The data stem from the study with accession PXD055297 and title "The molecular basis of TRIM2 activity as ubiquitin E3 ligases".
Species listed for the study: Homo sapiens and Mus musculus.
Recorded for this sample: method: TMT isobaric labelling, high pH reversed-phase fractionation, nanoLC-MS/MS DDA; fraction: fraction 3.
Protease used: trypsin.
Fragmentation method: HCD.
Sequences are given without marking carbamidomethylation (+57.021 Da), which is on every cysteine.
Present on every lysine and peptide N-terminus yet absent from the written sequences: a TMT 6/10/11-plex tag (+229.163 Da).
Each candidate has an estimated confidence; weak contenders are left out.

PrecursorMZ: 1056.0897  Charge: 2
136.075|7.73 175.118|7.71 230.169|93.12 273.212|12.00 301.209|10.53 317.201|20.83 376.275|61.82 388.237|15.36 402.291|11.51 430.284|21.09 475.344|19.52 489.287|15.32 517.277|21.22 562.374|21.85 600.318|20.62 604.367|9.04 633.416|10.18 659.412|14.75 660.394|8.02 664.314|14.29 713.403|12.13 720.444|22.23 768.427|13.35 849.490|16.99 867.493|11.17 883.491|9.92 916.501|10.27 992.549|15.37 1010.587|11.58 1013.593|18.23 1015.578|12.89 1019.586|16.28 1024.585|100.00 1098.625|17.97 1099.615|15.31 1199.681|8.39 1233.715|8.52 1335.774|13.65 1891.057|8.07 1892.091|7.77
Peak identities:
376.275	y1 +K
475.344	y2 +V
562.374	y3 +S
633.416	y4 +A
720.444	y5 +S
849.490	y6 +E
1019.586	y8 +AV
1233.715	y10 +TL
301.209	b1 +A
388.237	b2 +S
517.277	b3 +E
664.314	b4 +M(ox)
600.318	b4-CH4SO
713.403	b5-CH4SO
1099.615	b9-CH4SO
273.212	a1
489.287	a3
230.169	intact tag
Candidates: {"ASEM(ox)ITTLAVESASVK": 0.99}
Calculated mass: 2110.1597 Da
Intensity explained: 53%
Bond coverage: 12 of 15
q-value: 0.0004
Protein match: A-kinase anchor protein 12 (Akap12, Q9WTQ5)
Residues: 1589-1604
Measured neutral mass: 2110.165 Da
Stretches of unproven order: I5-T6, T7-L8, A9-V10